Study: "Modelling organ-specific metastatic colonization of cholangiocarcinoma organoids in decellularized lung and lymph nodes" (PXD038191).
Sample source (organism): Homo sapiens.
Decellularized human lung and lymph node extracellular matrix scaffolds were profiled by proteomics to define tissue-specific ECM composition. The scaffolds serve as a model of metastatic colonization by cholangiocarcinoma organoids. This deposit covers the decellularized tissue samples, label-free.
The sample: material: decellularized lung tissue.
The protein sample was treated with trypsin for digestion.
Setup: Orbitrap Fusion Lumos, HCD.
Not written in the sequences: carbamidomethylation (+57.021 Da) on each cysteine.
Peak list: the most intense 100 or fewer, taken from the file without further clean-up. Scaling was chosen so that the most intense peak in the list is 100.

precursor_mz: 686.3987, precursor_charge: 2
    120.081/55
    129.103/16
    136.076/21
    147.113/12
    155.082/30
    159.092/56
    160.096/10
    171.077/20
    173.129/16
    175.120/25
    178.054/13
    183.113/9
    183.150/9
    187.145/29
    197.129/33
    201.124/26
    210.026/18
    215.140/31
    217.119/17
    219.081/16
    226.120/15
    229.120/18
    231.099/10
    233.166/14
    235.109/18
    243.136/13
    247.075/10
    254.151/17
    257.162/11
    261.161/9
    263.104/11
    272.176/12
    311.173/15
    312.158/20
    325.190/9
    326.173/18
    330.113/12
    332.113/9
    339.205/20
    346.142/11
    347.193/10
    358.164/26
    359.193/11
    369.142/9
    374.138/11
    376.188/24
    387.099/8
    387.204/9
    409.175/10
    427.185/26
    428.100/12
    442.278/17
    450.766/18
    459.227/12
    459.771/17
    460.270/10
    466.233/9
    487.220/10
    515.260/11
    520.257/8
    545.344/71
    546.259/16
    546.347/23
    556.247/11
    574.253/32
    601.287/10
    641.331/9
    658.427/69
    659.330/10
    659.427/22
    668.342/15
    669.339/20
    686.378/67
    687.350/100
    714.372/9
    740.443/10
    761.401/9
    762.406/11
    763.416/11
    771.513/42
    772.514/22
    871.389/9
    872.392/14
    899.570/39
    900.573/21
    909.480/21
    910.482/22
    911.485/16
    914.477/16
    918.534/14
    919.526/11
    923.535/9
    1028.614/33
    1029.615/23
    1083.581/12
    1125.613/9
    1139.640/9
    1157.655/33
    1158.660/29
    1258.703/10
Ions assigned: 175.120: y1 +R; 545.344: y5; 658.427: y6 +L; 771.513: y7 +L; 899.570: y8 +Q; 1028.614: y9 +E; 1157.655: y10 +E; 1258.703: y11 +T; 215.140: b2 +LT; 601.287: b5 +EEQ; 714.372: b6 +L; 1139.640: y10-H2O; 197.129: b2-H2O; 326.173: b3-H2O; 187.145: a2; 686.378: a6; 546.347: y5 isotope; 659.427: y6 isotope; 772.514: y7 isotope; 900.573: y8 isotope; 1029.615: y9 isotope; 1158.660: y10 isotope
Sequence: LTEEQLLGSLLR
Confidence in the match: 99%
Elemental formula: C60H106N16O20 | From protein: Left-right determination factor 2 (LEFTY2, O00292) | Organism: Homo sapiens | Neutral mass: 1370.783 Da | Termini: one end was not made by the enzyme | Residues whose order the peaks leave open: G8-L11